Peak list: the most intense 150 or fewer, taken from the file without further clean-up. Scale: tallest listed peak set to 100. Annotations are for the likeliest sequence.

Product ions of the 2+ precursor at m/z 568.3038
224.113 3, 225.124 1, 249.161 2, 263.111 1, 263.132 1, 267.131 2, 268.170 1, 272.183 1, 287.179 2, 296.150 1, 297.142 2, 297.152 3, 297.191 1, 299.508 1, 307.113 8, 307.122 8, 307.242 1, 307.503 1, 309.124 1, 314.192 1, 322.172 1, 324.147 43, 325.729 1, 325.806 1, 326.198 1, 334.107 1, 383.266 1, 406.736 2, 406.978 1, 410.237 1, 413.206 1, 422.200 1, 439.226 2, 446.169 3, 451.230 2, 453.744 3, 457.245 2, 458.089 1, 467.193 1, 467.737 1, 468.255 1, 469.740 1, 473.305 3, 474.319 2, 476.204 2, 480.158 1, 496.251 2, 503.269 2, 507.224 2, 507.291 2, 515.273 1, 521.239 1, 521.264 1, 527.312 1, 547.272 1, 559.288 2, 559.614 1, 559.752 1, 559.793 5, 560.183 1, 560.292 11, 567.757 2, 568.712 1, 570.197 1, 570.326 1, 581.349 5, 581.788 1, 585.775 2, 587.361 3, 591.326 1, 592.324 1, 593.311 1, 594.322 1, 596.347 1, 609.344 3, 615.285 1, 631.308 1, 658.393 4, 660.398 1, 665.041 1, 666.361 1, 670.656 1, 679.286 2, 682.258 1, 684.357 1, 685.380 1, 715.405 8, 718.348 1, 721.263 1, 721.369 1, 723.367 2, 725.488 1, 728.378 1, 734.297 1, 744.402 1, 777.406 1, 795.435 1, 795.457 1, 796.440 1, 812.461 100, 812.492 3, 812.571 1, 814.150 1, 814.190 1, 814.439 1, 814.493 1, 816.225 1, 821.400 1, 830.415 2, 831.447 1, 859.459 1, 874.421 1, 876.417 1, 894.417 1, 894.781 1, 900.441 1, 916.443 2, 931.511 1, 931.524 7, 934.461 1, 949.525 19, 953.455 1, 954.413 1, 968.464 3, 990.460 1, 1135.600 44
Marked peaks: y5 (473.305), y6 +N (587.361), y7 +A (658.393), y8 +G (715.405), y9 +P (812.461), y9^2+ (406.736), y10 +H (949.525), b2 +WH (324.147), y6-NH3 (570.326), y9-NH3 (795.435), a2 (296.150), precursor-H2O^2+ (559.288), precursor-NH3^2+ (559.793), precursor (1135.600), int. PGANVG (496.251)
Rank 1: WHPGANVGLGK
Estimated confidence: 0.99
PTMs: none
Monoisotopic mass: 1134.5934 Da
Mass error: -0.3 ppm
Intensity explained: 60%
Bond coverage: 6 of 10
Source protein: Large ribosomal subunit protein bL27 (rpmA, Q8VW58)

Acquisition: The sample under study is from Brucella abortus. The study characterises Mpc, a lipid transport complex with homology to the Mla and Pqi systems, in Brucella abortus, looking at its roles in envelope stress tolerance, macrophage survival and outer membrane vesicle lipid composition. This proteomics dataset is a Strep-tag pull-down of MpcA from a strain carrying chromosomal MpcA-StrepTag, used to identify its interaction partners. Experimental condition: material: cell lysate; extract: Strep-tag affinity pull-down of MpcA (MagStrep XT beads). Proteins were digested with trypsin. MS used: timsTOF Pro.